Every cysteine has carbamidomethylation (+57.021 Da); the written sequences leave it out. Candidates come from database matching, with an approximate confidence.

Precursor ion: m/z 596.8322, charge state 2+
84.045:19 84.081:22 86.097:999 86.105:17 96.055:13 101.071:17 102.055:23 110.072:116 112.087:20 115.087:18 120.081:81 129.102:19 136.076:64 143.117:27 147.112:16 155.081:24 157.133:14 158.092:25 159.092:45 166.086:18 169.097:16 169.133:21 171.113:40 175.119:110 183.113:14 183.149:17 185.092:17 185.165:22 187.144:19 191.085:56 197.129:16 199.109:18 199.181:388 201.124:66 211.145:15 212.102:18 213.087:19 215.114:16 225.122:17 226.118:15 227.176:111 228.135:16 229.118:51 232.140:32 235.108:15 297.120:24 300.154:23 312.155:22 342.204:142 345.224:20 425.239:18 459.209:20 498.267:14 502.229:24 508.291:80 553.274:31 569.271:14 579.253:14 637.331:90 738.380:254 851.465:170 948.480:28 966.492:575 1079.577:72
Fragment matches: y1 +R = 175.119 | y2 +G = 232.140 | y3 +L = 345.224 | y4 +Y = 508.291 | y5 +E = 637.331 | y6 +T = 738.380 | y7 +L = 851.465 | y8 +D = 966.492 | y9 +L = 1079.577 | b2 +IL = 227.176 | b3 +D = 342.204 | y1-NH3 = 158.092 | y2-NH3 = 215.114 | y8-H2O = 948.480 | a2 = 199.181 | internal-LG-CO = 143.117 | internal-LG = 171.113 | internal-LD-CO = 201.124 | internal-LD = 229.118 | internal-DLTE = 459.209 | immonium E-H2O = 84.045 | immonium L/I = 86.097 | immonium E = 102.055 | immonium R-NH3 = 112.087 | immonium Y = 136.076
Sequence: ILDLTEYLGR (confidence 99%)
Modifications: none; Elemental formula: C54H89N13O17; Theoretical neutral mass: 1191.6499 Da; Mass error: -0.1 ppm; Bonds covered: 9 of 9; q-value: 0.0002; Protein's organism: Streptomyces rimosus; Neutral mass: 1191.650 Da

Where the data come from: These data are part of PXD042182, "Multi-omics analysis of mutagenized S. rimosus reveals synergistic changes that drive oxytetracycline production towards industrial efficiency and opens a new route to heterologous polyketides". The sample derives from Streptomyces rimosus subsp. rimosus. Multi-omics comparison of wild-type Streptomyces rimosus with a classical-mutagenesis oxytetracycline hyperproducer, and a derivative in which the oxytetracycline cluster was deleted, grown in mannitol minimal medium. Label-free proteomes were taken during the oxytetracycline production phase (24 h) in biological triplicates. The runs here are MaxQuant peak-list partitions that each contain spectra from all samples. Experimental condition: material: cells. Proteins were proteolysed with trypsin. Instrument = Q Exactive HF. These are deconvoluted peaks, so an ion of higher charge, the precursor included, can appear at its 1+ m/z.